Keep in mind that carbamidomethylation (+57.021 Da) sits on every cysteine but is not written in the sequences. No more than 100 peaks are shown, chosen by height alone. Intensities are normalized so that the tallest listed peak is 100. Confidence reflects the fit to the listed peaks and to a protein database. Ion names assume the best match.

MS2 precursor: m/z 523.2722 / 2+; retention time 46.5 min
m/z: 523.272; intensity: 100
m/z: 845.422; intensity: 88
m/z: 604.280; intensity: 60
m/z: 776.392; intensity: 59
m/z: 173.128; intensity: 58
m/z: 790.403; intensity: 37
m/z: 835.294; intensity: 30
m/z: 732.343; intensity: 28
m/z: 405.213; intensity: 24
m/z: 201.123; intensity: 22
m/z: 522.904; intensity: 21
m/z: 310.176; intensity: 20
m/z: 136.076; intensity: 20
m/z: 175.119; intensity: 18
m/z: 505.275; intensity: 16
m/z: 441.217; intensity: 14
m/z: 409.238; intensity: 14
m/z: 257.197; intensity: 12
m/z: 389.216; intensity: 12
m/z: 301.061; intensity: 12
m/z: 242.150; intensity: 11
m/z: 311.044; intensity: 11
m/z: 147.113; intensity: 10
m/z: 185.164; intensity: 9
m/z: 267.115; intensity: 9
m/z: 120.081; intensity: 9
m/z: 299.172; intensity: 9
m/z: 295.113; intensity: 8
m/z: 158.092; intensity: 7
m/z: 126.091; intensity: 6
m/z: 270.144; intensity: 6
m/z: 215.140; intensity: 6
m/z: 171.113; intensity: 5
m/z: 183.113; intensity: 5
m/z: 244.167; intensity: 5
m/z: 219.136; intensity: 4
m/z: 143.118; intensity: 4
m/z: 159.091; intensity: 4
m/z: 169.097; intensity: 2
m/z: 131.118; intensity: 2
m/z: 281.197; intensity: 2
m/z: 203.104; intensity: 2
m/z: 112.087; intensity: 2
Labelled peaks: y1 147.113; y2 310.176; y3 441.217; y4 604.280; y5 732.343; y6 845.422; b2 201.123; b2-H2O 183.113; a2 173.128; p++ 523.272; int(LQ) 242.150; int(YM-CO) 267.115; int(YM) 295.113; int(LQY) 405.213; Y immonium 136.076
Top candidate: SLLQYMYK (0.99)
Mods: none | Molecular formula: C49H76N10O13S | Error: -1.5 ppm | Matched intensity: 59% | Cleavages seen: 6 of 7 | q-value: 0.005 | Residues the ladder does not order: S1-L2

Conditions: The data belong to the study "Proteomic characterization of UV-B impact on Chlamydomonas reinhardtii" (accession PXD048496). The biological material was derived from Chlamydomonas reinhardtii. Experimental condition: material: cells, membrane-enriched pellet; treatment: UV-B; time: 16 h; medium: High Salt Medium. Digestion of the proteins employed trypsin. Data acquired on Q Exactive HF.